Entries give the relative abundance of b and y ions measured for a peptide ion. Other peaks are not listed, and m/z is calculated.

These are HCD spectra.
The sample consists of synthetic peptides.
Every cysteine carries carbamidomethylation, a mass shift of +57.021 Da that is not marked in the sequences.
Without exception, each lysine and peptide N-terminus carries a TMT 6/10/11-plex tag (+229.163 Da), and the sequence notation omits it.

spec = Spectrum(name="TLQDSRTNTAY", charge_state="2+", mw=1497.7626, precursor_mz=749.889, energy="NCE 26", mz=[182.081, 253.118, 331.218, 444.302, 465.764, 572.361, 573.309, 623.833, 659.352, 687.387, 725.358, 774.419, 812.390, 927.417, 1055.475, 1168.559], RelativeIntensity=[2, 2, 13, 8, 8, 6, 6, 15, 36, 100, 1, 2, 86, 4, 5, 8], annotation=["y1", "y2", "b1", "b2", "b6^2", "b3", "b8^2", "b9^2", "b10^2", "b4", "y6", "b5", "y7", "y8", "y9", "y10"])

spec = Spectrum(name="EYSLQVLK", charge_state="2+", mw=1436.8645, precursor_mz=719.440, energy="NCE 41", mz=[359.213, 376.276, 489.360, 522.276, 588.428, 609.308, 716.487, 722.392, 829.571, 850.451, 916.603, 949.519, 1062.603, 1079.666], RelativeIntensity=[76, 78, 58, 40, 36, 69, 28, 44, 14, 100, 19, 42, 15, 18], annotation=["b1", "y1", "y2", "b2", "y3", "b3", "y4", "b4", "y5", "b5", "y6", "b6", "b7", "y7"])

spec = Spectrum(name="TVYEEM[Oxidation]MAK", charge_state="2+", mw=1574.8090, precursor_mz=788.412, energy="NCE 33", mz=[331.218, 376.276, 430.286, 447.313, 578.353, 593.350, 722.392, 725.389, 851.435, 854.431, 983.474, 998.470, 1129.511, 1146.537, 1200.548, 1245.606], RelativeIntensity=[92, 75, 100, 44, 35, 57, 71, 22, 63, 20, 20, 9, 13, 27, 14, 11], annotation=["b1", "y1", "b2", "y2", "y3", "b3", "b4", "y4", "b5", "y5", "y6", "b6", "b7", "y7", "b8", "y8"])

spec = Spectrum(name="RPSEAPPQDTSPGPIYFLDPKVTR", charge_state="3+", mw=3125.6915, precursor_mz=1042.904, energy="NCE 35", mz=[175.119, 276.167, 350.203, 385.722, 386.271, 415.276, 434.248, 472.790, 482.774, 546.804, 602.866, 604.317, 654.841, 698.357, 699.399, 746.883, 770.436, 775.394, 789.466, 817.977, 823.920, 829.546, 866.503, 867.489, 880.462, 910.019, 944.573, 960.543, 961.994, 1057.657, 1092.600, 1149.584, 1179.139, 1204.725, 1207.627, 1308.675, 1395.707, 1476.797, 1549.781, 1577.925, 1634.947, 1732.000, 1920.079], RelativeIntensity=[9, 3, 3, 1, 11, 100, 9, 1, 3, 5, 3, 34, 11, 16, 12, 1, 12, 12, 9, 4, 3, 89, 28, 11, 8, 5, 7, 4, 5, 8, 5, 4, 4, 14, 24, 4, 12, 3, 5, 4, 4, 8, 1], annotation=["y1", "y2", "b4^2", "b5^2", "b1", "y5^2", "b6^2", "y6^2", "b7^2", "b8^2", "y8^2", "b9^2", "b10^2", "b11^2", "b4", "b12^2", "b5", "b13^2", "y11^2", "y12^2", "b14^2", "y5", "y13^2", "b6", "b15^2", "y14^2", "y6", "y15^2", "b16^2", "y7", "b8", "b19^2", "y19^2", "y8", "b9", "b10", "b11", "b23^2", "b13", "y11", "y12", "y13", "y15"])

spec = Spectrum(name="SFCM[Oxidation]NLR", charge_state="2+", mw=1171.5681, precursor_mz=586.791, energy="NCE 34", mz=[175.119, 288.203, 317.202, 402.246, 464.271, 549.281, 624.301, 709.312, 771.337, 856.380, 885.380, 998.464], RelativeIntensity=[100, 16, 33, 12, 28, 4, 55, 5, 13, 8, 23, 14], annotation=["y1", "y2", "b1", "y3", "b2", "y4", "b3", "y5", "b4", "y6", "b5", "b6"])

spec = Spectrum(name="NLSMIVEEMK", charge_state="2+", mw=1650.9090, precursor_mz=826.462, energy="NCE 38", mz=[344.213, 376.276, 457.297, 507.316, 544.329, 636.359, 675.370, 765.401, 788.454, 864.470, 887.522, 977.554, 1016.565, 1108.594, 1145.607, 1195.626, 1276.648, 1308.710], RelativeIntensity=[100, 67, 54, 74, 80, 44, 81, 46, 76, 61, 41, 28, 26, 20, 21, 39, 11, 16], annotation=["b1", "y1", "b2", "y2", "b3", "y3", "b4", "y4", "b5", "y5", "b6", "y6", "b7", "y7", "b8", "y8", "b9", "y9"])

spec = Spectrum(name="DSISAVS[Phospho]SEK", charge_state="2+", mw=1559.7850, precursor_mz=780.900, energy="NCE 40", mz=[345.197, 376.276, 432.229, 505.318, 545.313, 592.350, 632.345, 703.382, 802.451], RelativeIntensity=[79, 100, 88, 19, 46, 21, 53, 50, 27], annotation=["b1", "y1", "b2", "y2", "b3", "y3", "b4", "b5", "b6"])

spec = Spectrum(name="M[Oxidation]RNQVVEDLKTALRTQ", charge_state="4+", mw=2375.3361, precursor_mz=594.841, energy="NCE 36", mz=[147.076, 248.124, 267.157, 324.178, 388.208, 517.309, 523.830, 533.307, 563.324, 580.372, 588.346, 597.006, 609.311, 615.353, 620.685, 637.885, 658.380, 667.387, 689.394, 702.406, 751.941, 801.475], RelativeIntensity=[21, 7, 3, 7, 7, 17, 7, 7, 14, 100, 7, 3, 24, 10, 7, 17, 7, 17, 14, 38, 41, 10], annotation=["y1", "y2", "b2^2", "b3^2", "b4^2", "y4", "y7^2", "b2", "b10^3", "y8^2", "y5", "b11^3", "b8^2", "y14^3", "b12^3", "y9^2", "b13^3", "y15^3", "y6", "y10^2", "y11^2", "y12^2"])

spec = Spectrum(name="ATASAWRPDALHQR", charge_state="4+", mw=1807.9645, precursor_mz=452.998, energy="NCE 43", mz=[175.119, 220.622, 301.207, 303.178, 402.255, 418.722, 440.236, 473.292, 487.274, 553.320, 560.324, 589.812, 593.314, 624.358, 628.833, 631.361, 668.847, 685.375, 739.385, 836.437], RelativeIntensity=[73, 24, 45, 47, 50, 3, 45, 27, 11, 6, 18, 5, 100, 16, 8, 16, 5, 4, 6, 18], annotation=["y1", "y3^2", "b1", "y2", "b2", "y7^2", "y3", "b3", "b7^2", "y4", "b4", "y9^2", "b9^2", "y5", "b10^2", "b5", "y11^2", "b11^2", "y6", "y7"])

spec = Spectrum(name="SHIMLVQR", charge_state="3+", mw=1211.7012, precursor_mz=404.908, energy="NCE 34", mz=[175.119, 227.634, 284.176, 303.178, 317.202, 349.696, 402.246, 406.239, 454.261, 515.330, 567.345, 646.370, 698.386, 759.455], RelativeIntensity=[16, 23, 18, 9, 17, 7, 23, 3, 100, 39, 11, 36, 2, 3], annotation=["y1", "b2^2", "b3^2", "y2", "b1", "b4^2", "y3", "b5^2", "b2", "y4", "b3", "y5", "b4", "y6"])

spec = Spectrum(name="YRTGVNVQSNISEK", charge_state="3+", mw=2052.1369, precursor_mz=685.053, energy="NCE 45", mz=[275.171, 354.206, 376.276, 393.234, 403.740, 460.761, 505.318, 510.295, 549.335, 574.325, 592.350, 617.841, 674.862, 705.434, 707.404, 806.472, 819.477, 906.509, 920.515, 1019.584, 1034.568, 1348.717], RelativeIntensity=[6, 8, 84, 15, 7, 72, 36, 18, 7, 44, 100, 12, 11, 21, 4, 10, 12, 19, 44, 10, 5, 8], annotation=["b2^2", "b4^2", "y1", "b1", "b5^2", "b6^2", "y2", "b7^2", "b2", "b8^2", "y3", "b9^2", "b10^2", "y4", "b4", "b5", "y5", "y6", "b6", "b7", "y7", "b10"])